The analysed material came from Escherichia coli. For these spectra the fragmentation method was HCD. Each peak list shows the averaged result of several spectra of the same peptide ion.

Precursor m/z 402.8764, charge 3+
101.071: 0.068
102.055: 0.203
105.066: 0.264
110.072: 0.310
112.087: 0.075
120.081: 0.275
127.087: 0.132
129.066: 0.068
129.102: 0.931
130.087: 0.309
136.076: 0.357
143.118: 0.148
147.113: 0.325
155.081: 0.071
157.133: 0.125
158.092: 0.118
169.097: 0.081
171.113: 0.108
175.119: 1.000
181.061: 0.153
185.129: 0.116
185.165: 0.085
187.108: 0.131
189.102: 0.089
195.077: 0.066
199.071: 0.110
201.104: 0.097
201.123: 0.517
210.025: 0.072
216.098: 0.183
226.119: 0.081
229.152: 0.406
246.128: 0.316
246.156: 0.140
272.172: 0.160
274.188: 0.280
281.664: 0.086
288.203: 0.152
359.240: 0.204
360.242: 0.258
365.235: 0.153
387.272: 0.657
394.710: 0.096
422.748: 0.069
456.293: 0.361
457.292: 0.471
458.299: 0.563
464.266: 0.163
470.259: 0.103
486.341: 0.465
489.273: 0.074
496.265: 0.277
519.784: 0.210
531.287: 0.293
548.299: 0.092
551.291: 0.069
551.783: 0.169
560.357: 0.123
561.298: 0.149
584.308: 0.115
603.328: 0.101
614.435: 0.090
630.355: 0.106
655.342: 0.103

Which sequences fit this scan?
SQM[Oxidation]DDKVLVR, high

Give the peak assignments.
175.119: y1
387.272: y3
486.341: y4
274.188: y2
496.265: y8++
216.098: b2
551.783: y9-NH3++
464.266: y8-CH4SO++
365.235: y6++
158.092: y1-NH3
199.071: b2-NH3
614.435: y5
112.087: imm. R-NH3
551.291: y9-H2O++
422.748: y7++
101.071: imm. Q

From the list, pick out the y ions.
y1, y2, y3, y4, y5, y6, y7 and y8.

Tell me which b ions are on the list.
b2.

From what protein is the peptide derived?
Signal recognition particle protein (ffh, P0AGD7), residues 366 to 375.